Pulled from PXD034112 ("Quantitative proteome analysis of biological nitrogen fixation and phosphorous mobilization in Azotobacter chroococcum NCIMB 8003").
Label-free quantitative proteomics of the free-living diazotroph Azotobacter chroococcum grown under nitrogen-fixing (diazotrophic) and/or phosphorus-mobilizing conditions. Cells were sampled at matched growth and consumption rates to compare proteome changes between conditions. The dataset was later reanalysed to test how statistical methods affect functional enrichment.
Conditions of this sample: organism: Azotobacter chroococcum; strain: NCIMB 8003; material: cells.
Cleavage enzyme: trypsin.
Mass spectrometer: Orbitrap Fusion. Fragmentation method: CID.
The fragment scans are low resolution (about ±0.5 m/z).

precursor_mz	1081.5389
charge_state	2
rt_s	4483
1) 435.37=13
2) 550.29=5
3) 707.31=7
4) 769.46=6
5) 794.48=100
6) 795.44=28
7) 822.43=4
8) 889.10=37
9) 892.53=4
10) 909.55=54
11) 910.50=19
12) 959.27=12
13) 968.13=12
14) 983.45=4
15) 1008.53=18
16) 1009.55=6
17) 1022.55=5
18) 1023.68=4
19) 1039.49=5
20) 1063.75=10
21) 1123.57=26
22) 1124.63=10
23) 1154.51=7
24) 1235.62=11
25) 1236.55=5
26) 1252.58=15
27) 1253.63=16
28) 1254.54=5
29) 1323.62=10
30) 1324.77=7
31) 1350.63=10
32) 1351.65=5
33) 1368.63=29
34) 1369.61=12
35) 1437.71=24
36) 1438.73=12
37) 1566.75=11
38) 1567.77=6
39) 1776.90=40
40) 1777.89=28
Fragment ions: 435.37 y3+ +FIR; 550.29 y4+ +D; 794.48 y6+ +PF; 909.55 y7+ +D; 1008.53 y8+ +V; 1123.57 y9+ +D; 1252.58 y10+ +E; 1323.62 y11+ +A; 1437.71 y12+ +N; 1566.75 y13+ +E; 1776.90 y15+ +PL; 889.10 y15++; 968.13 y17++ +GT; 910.50 b9+; 1039.49 b10+ +E; 1154.51 b11+ +D; 1253.63 b12+ +V; 1368.63 b13+ +D; 959.27 y17-H2O++; 707.31 b7-H2O+; 822.43 b8-NH3+; 1022.55 b10-NH3+; 1350.63 b13-H2O+; 1235.62 b12-H2O+ or y10-NH3+; 795.44 y6+ isotope; 1009.55 y8+ isotope; 1124.63 y9+ isotope; 1254.54 b12+ isotope; 1324.77 y11+ isotope; 1369.61 b13+ isotope; 1438.73 y12+ isotope; 1567.77 y13+ isotope; 1777.89 y15+ isotope
Peptide call: VQGTPLENAEDVDPFDFIR
Certainty: 99%
Calculated monoisotopic mass: 2161.0328 Da
Precursor mass error: +14.1 ppm
Intensity explained: 94%
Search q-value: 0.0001